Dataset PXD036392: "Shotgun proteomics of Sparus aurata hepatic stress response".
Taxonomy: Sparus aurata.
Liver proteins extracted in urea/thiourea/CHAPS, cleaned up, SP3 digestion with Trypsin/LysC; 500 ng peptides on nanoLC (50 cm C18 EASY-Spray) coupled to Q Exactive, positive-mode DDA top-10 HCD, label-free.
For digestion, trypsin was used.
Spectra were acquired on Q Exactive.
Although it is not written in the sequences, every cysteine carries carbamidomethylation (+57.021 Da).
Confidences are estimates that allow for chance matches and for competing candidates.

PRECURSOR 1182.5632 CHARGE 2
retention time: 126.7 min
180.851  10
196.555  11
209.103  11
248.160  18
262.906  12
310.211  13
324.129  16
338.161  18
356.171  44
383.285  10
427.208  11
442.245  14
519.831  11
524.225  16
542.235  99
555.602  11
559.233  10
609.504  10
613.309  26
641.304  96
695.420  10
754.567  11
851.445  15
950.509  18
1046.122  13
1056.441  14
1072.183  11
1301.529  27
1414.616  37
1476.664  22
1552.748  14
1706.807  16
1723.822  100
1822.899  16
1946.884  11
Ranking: {"AFHADVPLVLMNSFNTDEDTK": "strong"}
Modifications: none
Mass error: +0.6 ppm
Matched intensity: 76%
Cleavages seen: 9 of 20
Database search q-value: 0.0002
Taxon: Sparus aurata
Order not shown by the fragments: A1-H3, P7-L8, M11-N12, S13-D19, T20-K21
Annotation: 248.160 = y2; 1056.441 = y9; 1301.529 = y11; 1414.616 = y12; 1723.822 = y15; 1822.899 = y16; 356.171 = b3; 427.208 = b4; 542.235 = b5; 641.304 = b6; 851.445 = b8; 950.509 = b9; 1706.807 = y15-NH3; 338.161 = b3-H2O; 524.225 = b5-H2O; 613.309 = a6; 209.103 = int HA; 310.211 = int VPL; 324.129 = int HAD